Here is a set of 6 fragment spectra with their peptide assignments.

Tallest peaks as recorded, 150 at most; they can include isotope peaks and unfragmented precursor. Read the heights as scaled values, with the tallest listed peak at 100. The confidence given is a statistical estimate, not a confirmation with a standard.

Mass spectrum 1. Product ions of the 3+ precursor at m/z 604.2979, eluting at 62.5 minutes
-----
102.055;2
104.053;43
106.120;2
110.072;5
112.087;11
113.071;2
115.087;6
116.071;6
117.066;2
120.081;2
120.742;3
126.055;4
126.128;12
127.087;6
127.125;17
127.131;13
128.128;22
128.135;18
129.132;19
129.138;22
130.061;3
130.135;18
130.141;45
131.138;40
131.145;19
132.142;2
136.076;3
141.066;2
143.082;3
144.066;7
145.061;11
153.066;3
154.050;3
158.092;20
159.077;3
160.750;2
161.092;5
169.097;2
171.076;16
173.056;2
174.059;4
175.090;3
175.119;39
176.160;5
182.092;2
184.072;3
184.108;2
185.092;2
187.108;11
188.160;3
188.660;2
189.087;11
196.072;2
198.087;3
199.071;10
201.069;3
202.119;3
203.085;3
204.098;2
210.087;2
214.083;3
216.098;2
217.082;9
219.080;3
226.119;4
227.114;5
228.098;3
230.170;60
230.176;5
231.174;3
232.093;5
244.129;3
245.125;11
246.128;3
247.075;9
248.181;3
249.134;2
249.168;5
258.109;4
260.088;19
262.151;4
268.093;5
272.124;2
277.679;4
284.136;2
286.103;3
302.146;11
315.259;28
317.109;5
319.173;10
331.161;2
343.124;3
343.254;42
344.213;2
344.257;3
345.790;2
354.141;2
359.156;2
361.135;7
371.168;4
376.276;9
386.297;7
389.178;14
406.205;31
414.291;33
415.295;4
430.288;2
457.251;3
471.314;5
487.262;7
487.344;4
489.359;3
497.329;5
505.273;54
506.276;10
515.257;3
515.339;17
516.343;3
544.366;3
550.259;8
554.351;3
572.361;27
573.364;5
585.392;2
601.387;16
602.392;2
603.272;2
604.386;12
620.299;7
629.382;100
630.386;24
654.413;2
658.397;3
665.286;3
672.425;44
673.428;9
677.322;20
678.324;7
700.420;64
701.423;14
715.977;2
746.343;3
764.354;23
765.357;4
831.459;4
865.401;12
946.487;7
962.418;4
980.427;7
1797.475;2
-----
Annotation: y1 +R at 175.119 | y2 +S at 262.151 | y3 +G at 319.173 | y4 +S at 406.205 | y5 +V at 505.273 | y6 +D at 620.299 | y7 +G at 677.322 | y8 +S at 764.354 | y9 +T at 865.401 | y10 +D at 980.427 | b1 +[TMT6plex]-L at 343.254 | b2 +A at 414.291 | b3 +T at 515.339 | b4 +G at 572.361 | b5 +G at 629.382 | b6 +A at 700.420 | b7 +M at 831.459 | b8 +D at 946.487 | y1-NH3 at 158.092 | y2-NH3 at 245.125 | y3-NH3 at 302.146 | y4-NH3 at 389.178 | y5-H2O at 487.262 | y8-H2O at 746.343 | y10-H2O at 962.418 | b3-H2O at 497.329 | b4-H2O at 554.351 | a1 at 315.259 | a2 at 386.297 | a3 at 487.344 | a4 at 544.366 | a5 at 601.387 | a6 at 672.425 | internal-SG-CO at 117.066 | internal-TG-H2O at 141.066 | internal-SG at 145.061 | internal-TG at 159.077 | internal-TS-CO at 161.092 | internal-VS-H2O at 169.097 | internal-TS-H2O at 171.076 | internal-GD at 173.056 | internal-AM-CO at 175.090 | internal-VS at 187.108 | internal-TS at 189.087 | internal-TGG-H2O at 198.087 | internal-DT-H2O at 199.071 | internal-AM at 203.085 | internal-SGS-H2O at 214.083 | internal-TGG at 216.098 | internal-DT at 217.082 | internal-MD-CO at 219.080 | internal-VSG-H2O at 226.119 | internal-SGS at 232.093 | internal-VSG at 244.129 | internal-MD at 247.075 | internal-SGD at 260.088 | internal-GDV at 272.124 | internal-VSGS at 331.161 | internal-SGDV at 359.156 | internal-DTSG at 361.135 | immonium M at 104.053 | immonium R-NH3 at 112.087 | whole tag at 230.170 | tag reporter at 126.128 | tag reporter at 127.125 | tag reporter at 127.131 | tag reporter at 128.128 | tag reporter at 128.135 | tag reporter at 129.132 | tag reporter at 129.138 | tag reporter at 130.135 | tag reporter at 130.141 | tag reporter at 131.138 | tag reporter at 131.145 | tag reporter iso1 at 132.142 | whole tag iso1 at 231.174 | y2-NH3 iso1 at 246.128 | b1 iso1 at 344.257 | b2 iso1 at 415.295 | y5 iso1 at 506.276 | b3 iso1 at 516.343 | b4 iso1 at 573.364 | a5 iso1 at 602.392 | b5 iso1 at 630.386 | a6 iso1 at 673.428 | y7 iso1 at 678.324 | b6 iso1 at 701.423 | y8 iso1 at 765.357
Matches: {"[TMT6plex]-LATGGAMDTSGDVSGSR": 0.99}

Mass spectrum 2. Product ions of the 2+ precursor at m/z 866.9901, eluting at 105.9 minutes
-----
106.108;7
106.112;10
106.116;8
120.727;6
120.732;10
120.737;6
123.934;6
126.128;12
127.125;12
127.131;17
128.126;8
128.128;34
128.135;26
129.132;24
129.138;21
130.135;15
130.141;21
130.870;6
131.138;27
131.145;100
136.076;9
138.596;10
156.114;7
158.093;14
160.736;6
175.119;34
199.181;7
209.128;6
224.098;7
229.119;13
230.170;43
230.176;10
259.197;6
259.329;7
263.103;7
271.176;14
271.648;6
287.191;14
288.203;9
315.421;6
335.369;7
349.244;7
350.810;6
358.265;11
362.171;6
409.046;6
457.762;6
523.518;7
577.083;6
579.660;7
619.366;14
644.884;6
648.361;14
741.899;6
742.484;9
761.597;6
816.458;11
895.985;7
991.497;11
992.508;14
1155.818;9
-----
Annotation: y1 +R at 175.119 | y2 +L at 288.203 | y6 at 742.484 | b1 +[TMT6plex]-G at 287.191 | b4 +VFD at 648.361 | b7 +VED at 991.497 | y1-NH3 at 158.093 | y2-NH3 at 271.176 | a1 at 259.197 | a2 at 358.265 | internal-VFD at 362.171 | whole tag at 230.170 | tag reporter at 126.128 | tag reporter at 127.125 | tag reporter at 127.131 | tag reporter at 128.126 | tag reporter at 128.128 | tag reporter at 128.135 | tag reporter at 129.132 | tag reporter at 129.138 | tag reporter at 130.135 | tag reporter at 130.141 | tag reporter at 131.138 | tag reporter at 131.145 | b7 iso1 at 992.508
Matches: {"[TMT6plex]-GVFDVEDLVELLR": 0.90}

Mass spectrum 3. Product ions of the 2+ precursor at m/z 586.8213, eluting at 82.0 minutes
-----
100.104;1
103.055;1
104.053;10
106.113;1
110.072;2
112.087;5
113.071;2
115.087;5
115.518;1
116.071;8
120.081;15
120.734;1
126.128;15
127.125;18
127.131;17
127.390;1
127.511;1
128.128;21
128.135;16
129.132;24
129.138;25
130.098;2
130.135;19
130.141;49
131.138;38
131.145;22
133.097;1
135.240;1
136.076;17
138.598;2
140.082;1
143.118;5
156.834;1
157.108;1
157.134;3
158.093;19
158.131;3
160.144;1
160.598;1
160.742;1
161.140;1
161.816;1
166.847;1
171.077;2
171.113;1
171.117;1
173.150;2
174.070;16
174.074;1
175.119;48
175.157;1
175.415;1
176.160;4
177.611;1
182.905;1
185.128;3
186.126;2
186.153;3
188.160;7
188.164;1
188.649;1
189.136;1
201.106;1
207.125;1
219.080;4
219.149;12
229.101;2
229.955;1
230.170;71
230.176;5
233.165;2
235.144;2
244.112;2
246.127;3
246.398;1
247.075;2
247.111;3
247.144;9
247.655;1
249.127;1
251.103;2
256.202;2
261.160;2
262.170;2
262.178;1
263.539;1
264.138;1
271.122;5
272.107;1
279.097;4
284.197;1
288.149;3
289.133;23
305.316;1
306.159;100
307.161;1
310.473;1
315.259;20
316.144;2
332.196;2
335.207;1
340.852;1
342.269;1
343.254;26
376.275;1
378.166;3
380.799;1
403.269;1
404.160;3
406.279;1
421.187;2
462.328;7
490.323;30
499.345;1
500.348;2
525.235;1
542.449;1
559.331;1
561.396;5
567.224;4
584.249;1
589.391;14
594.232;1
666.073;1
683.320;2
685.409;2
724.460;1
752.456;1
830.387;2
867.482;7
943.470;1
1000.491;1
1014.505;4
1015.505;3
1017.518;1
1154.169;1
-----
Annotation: y1 +R at 175.119 | y2 +M at 306.159 | y3 +D at 421.187 | y4 +Y at 584.249 | y5 +V at 683.320 | y6 +F at 830.387 | b1 +[TMT6plex]-I at 343.254 | b2 +F at 490.323 | b3 +V at 589.391 | b4 +Y at 752.456 | b5 +D at 867.482 | y1-H2O at 157.108 | y1-NH3 at 158.093 | y2-H2O at 288.149 | y2-NH3 at 289.133 | y3-NH3 at 404.160 | y4-NH3 at 567.224 | a1 at 315.259 | a2 at 462.328 | a3 at 561.396 | a4 at 724.460 | internal-DM-CO at 219.080 | internal-FV-CO at 219.149 | internal-DM at 247.075 | internal-FV at 247.144 | internal-YD-CO at 251.103 | internal-YD at 279.097 | internal-VYD at 378.166 | internal-FVYD at 525.235 | immonium M at 104.053 | immonium R-NH3 at 112.087 | immonium F at 120.081 | immonium Y at 136.076 | whole tag at 230.170 | tag reporter at 126.128 | tag reporter at 127.125 | tag reporter at 127.131 | tag reporter at 128.128 | tag reporter at 128.135 | tag reporter at 129.132 | tag reporter at 129.138 | tag reporter at 130.135 | tag reporter at 130.141 | tag reporter at 131.138 | tag reporter at 131.145 | y2 iso1 at 307.161
Matches: {"[TMT6plex]-IFVYDMR": 0.99}

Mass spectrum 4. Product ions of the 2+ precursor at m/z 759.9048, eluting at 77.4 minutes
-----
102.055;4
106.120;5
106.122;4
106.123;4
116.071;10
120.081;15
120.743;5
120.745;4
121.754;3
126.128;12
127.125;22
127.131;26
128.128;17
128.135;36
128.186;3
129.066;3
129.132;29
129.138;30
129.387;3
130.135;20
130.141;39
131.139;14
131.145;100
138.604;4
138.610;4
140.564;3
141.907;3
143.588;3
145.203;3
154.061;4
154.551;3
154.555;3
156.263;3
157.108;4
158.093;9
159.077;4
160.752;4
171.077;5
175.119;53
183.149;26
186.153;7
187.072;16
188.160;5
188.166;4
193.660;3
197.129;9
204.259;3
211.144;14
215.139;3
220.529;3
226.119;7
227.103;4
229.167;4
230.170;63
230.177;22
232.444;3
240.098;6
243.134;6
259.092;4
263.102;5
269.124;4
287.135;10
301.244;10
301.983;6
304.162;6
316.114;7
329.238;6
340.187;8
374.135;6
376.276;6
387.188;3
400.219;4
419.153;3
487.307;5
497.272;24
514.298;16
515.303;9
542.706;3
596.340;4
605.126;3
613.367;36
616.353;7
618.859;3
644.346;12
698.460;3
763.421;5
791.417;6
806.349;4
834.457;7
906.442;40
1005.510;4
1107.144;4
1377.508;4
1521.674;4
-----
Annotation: y1 +R at 175.119 | y2 +E at 304.162 | y4 +PL at 514.298 | y5 +V at 613.367 | b1 +[TMT6plex]-V at 329.238 | b4 +GEE at 644.346 | b5 +F at 791.417 | b6 +D at 906.442 | b7 +V at 1005.510 | y1-H2O at 157.108 | y1-NH3 at 158.093 | y2-NH3 at 287.135 | y3-NH3 at 400.219 | y4-NH3 at 497.272 | y5-NH3 at 596.340 | a1 at 301.244 | a3 at 487.307 | a4 at 616.353 | a5 at 763.421 | internal-GEE at 316.114 | internal-PLE at 340.187 | immonium E at 102.055 | immonium F at 120.081 | whole tag at 230.170 | tag reporter at 126.128 | tag reporter at 127.125 | tag reporter at 127.131 | tag reporter at 128.128 | tag reporter at 128.135 | tag reporter at 129.132 | tag reporter at 129.138 | tag reporter at 130.135 | tag reporter at 130.141 | tag reporter at 131.139 | tag reporter at 131.145 | y4 iso1 at 515.303
Matches: {"[TMT6plex]-VGEEFDVPLER": 0.99}

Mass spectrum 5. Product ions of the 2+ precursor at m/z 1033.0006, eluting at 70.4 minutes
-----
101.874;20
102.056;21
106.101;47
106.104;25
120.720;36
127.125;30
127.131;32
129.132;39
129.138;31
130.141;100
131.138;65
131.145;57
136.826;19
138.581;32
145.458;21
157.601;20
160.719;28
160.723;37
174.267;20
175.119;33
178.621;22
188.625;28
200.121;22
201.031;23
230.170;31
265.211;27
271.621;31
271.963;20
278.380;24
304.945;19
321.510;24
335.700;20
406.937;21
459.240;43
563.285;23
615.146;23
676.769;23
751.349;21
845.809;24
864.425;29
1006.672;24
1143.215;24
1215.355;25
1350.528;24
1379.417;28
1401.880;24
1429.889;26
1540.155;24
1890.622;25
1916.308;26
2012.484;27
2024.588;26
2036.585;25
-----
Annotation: y1 +R at 175.119 | b2 +[TMT6plex]-ND at 459.240 | b4 +YE at 751.349 | b5 +I at 864.425 | immonium E at 102.056 | whole tag at 230.170 | tag reporter at 127.125 | tag reporter at 127.131 | tag reporter at 129.132 | tag reporter at 129.138 | tag reporter at 130.141 | tag reporter at 131.138 | tag reporter at 131.145
Matches: {"[TMT6plex]-NDYEIVVPEQEESER": 0.90}

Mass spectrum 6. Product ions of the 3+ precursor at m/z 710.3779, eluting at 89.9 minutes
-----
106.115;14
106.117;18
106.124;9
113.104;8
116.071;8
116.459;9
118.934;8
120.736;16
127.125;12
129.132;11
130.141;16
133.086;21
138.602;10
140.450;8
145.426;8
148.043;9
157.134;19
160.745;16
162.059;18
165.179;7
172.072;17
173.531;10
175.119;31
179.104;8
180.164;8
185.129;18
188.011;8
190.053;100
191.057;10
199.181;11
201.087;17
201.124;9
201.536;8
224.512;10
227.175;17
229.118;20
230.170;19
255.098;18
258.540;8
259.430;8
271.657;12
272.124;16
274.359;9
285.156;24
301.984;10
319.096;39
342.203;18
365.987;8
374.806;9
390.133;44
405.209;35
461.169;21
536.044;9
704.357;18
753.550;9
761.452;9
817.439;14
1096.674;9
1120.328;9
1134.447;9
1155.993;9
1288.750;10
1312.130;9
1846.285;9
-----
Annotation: y1 +R at 175.119 | y3 +TE at 405.209 | y6 +AID at 704.357 | y7 +L at 817.439 | b1 +[Acetyl]-M[Oxidation] at 190.053 | b2 +E at 319.096 | b3 +A at 390.133 | b4 +A at 461.169 | b2-CH4SO at 255.098 | a1 at 162.059 | internal-EAA at 272.124 | internal-ING at 285.156 | internal-ILD at 342.203 | tag reporter at 127.125 | tag reporter at 129.132 | tag reporter at 130.141 | b1 iso1 at 191.057
Matches: {"[Acetyl]-M[Oxidation]EAAILDIINGILAIDTER": 0.90}

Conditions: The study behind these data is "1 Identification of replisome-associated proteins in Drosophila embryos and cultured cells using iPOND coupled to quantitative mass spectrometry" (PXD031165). The sample was taken from Drosophila melanogaster. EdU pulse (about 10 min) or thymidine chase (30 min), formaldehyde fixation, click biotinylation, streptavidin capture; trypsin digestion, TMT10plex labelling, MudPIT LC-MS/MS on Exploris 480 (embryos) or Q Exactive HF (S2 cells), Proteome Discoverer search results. Experimental condition: material: whole embryos; time: 3-5 h after egg laying (post-MZT); extract: iPOND streptavidin pull-down of EdU-labelled nascent chromatin; multiplexed conditions: EdU pulse and thymidine chase replicates. Digest: trypsin. Fragmentation was carried out by HCD.